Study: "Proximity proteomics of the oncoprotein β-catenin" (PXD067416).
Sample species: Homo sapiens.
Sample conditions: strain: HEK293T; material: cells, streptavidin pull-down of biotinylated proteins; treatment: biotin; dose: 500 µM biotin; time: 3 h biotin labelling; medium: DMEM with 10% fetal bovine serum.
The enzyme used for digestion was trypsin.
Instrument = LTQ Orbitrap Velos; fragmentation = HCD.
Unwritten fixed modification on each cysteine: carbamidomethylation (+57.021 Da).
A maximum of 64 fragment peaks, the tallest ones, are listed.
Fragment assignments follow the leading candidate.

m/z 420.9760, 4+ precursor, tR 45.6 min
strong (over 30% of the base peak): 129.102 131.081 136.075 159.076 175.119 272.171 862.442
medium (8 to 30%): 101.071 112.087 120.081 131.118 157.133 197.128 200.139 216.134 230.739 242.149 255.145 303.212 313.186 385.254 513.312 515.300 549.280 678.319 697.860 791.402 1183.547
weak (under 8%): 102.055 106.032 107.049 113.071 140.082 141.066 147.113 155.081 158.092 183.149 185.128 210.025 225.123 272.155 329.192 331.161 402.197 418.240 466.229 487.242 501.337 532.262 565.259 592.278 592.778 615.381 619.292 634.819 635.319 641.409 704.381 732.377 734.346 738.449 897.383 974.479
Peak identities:
y2	272.171
a2	131.081
y1	175.119
imm. Y	136.075
b2	159.076
imm. F	120.081
y2-NH3	255.145
y12++	697.860
y9++	515.300
y3	385.254
internal SK	216.134
b11	1183.547
imm. R-NH3	112.087
b5	565.259
y1-NH3	158.092
b2-H2O	141.066
b11++ iso1	592.778
internal SKD	331.161
b4	402.197
b11++	592.278
Peptide call: ASKDYSGFRGNIIPR
Estimated confidence: very high
Chemical formula: C74H117N23O22; Theoretical neutral mass: 1679.8744 Da; Mass error: +0.3 ppm; Matched intensity: 47%; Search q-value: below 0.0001; Protein match: La-related protein 4 (LARP4, Q71RC2); Location: 672-686; Species: Homo sapiens; Residues the ladder does not order: A1-S2, G7-N11